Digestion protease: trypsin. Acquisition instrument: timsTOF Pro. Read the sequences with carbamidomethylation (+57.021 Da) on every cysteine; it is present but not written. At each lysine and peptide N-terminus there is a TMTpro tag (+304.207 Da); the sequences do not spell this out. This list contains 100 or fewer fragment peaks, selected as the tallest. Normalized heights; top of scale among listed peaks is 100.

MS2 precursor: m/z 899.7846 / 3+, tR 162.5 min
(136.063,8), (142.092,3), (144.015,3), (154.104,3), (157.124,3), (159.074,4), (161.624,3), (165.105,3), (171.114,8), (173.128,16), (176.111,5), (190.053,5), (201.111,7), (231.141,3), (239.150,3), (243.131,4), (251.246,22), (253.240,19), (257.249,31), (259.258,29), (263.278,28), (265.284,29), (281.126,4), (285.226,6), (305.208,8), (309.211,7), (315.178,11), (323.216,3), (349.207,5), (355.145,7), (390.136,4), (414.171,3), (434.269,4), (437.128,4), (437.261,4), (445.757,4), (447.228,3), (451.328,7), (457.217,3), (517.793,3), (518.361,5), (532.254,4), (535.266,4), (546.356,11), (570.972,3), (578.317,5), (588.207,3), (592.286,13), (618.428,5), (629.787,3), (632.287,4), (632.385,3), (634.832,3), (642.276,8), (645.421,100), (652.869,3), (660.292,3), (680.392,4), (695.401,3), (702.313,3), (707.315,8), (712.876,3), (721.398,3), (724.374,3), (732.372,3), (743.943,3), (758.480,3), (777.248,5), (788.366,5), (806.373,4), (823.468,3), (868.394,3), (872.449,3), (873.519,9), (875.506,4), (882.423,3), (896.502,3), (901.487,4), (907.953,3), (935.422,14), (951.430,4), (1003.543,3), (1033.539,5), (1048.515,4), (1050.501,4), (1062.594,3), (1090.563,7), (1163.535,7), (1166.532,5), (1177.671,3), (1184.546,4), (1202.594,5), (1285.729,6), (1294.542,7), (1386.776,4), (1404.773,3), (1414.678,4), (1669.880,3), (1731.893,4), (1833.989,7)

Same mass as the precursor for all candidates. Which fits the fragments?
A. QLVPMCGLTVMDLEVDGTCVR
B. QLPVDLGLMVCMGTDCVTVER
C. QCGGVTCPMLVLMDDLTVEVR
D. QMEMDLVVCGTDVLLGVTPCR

Answer: A

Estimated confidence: near certain
Annotation:
- b_3+, 645.421
- y_8+, 935.422
- y_5+, 592.286
- b_2+, 546.356
- b_5+, 873.519
- y_6+, 707.315
- b_7+, 1090.563
- y_10+, 1163.535
- a_2+, 518.361
- b_6+, 1033.539
- y_7-H2O+, 788.366
- y_7+, 806.373
- y_9+, 1048.515
- y_4+, 535.266